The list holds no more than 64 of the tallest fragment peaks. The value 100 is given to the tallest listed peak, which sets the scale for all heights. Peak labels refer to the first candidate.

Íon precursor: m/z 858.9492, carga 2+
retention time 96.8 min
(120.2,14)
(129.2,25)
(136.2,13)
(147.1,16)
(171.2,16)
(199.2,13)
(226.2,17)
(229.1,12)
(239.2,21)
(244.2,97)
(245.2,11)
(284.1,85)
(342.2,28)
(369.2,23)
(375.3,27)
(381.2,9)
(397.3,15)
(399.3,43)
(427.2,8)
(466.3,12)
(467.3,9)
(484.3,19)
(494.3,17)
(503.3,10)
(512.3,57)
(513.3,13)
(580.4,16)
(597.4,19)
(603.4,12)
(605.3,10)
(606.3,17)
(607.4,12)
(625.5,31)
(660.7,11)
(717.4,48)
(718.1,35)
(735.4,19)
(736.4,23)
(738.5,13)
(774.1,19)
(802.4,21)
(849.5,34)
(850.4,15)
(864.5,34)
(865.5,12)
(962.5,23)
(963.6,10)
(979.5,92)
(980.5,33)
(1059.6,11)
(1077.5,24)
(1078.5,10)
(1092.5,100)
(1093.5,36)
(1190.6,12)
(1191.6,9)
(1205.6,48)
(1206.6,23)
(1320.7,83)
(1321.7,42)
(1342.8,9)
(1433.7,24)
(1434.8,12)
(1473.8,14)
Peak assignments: 147.1: y1 +K | 244.2: y2 +P | 375.3: y3 +M | 503.3: y4 +K | 606.3: y5 +C | 735.4: y6 +E | 864.5: y7 +E | 979.5: y8 +D | 1092.5: y9 +L | 1205.6: y10 +L | 603.4: y10^2+ | 1320.7: y11 +D | 1433.7: y12 +L | 774.1: y13^2+ +I | 802.4: y14^2+ +G | 171.2: b2 +LG | 284.1: b3 +I | 397.3: b4 +L | 512.3: b5 +D | 625.5: b6 +L | 738.5: b7 +L | 1342.8: b12 | 1473.8: b13 +M | 129.2: y1-18 | 226.2: y2-18 | 962.5: y8-17 | 494.3: b5-18 | 369.2: a4 | 484.3: a5 | 597.4: a6 | 717.4: y12^2+ or y6-18 | 849.5: precursor-18^2+ | 513.3: b5 isotope | 865.5: y7 isotope | 963.6: y8-17 isotope | 980.5: y8 isotope | 1093.5: y9 isotope | 1206.6: y10 isotope | 1321.7: y11 isotope | 1434.8: y12 isotope
Interpretation: LGILDLLDEECKMPK
Estimated probability: 0.99
Molecular formula: C75H129N17O24S2; Precursor mass error: +0.0 ppm; Intensity explained: 77%; Bond coverage: 14 of 14; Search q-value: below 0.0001; Source protein: Unconventional myosin-Va (Myo5a, Q99104); Organism: Mus musculus; Measured neutral mass: 1715.884 Da

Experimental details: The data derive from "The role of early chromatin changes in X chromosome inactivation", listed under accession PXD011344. The biological material was derived from Mus musculus. Sample conditions: strain: TX1072 female embryonic stem cell line or derived clone; material: embryonic stem cell nuclear extract; extract: anti-FLAG immunoprecipitation, on-bead digest. Protease used: trypsin. How were the spectra acquired? On Orbitrap Fusion, using HCD. Fragment tolerance: 0.5 m/z.